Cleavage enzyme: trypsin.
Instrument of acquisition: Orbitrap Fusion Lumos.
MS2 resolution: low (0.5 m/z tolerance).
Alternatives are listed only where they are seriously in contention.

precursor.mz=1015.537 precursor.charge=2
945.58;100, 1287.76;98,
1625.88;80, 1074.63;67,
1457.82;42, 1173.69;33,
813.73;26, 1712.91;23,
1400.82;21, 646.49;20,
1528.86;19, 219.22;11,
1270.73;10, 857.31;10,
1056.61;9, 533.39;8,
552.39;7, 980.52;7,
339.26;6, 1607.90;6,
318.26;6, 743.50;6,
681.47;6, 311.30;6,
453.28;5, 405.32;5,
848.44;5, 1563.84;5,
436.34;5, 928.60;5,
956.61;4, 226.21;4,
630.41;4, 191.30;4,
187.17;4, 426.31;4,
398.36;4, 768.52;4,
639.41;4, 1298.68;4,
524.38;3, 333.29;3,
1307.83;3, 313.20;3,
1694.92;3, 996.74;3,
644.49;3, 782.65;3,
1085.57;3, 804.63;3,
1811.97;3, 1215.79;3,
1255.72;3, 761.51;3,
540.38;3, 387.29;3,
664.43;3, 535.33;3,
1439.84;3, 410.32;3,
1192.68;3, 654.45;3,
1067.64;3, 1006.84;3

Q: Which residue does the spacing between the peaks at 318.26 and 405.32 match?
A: The gap equals 87.06 and corresponds to serine (S), which has a residue mass of 87.03.

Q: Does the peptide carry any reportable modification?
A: Nope.

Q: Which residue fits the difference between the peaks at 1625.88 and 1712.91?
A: The spacing comes out at 87.03. That corresponds to serine (S), residue mass 87.03.

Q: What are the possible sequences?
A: AFVSPAGINVEPSDISLASR (confidence 90%)

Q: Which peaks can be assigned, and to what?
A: 333.29 -> y(3); 533.39 -> y(5); 646.49 -> y(6); 761.51 -> y(7); 848.44 -> y(8); 945.58 -> y(9); 1074.63 -> y(10); 1173.69 -> y(11); 1287.76 -> y(12); 644.49 -> y(12)(2+); 1400.82 -> y(13); 1457.82 -> y(14); 1528.86 -> y(15); 1625.88 -> y(16); 813.73 -> y(16)(2+); 1712.91 -> y(17); 857.31 -> y(17)(2+); 1811.97 -> y(18); 219.22 -> b(2); 318.26 -> b(3); 405.32 -> b(4); 630.41 -> b(7); 956.61 -> b(10); 1085.57 -> b(11); 1056.61 -> y(10)-18; 1270.73 -> y(12)-17; 1439.84 -> y(14)-18; 1607.90 -> y(16)-18; 1694.92 -> y(17)-18; 387.29 -> b(4)-18; 1067.64 -> b(11)-18; 191.30 -> a(2); 1006.84 -> precursor-18(2+)

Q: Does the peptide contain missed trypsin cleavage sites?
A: No missed sites.

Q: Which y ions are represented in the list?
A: y3, y5, y6, y7, y8, y9, y10, y11, y12, y13, y14, y15, y16, y17 and y18.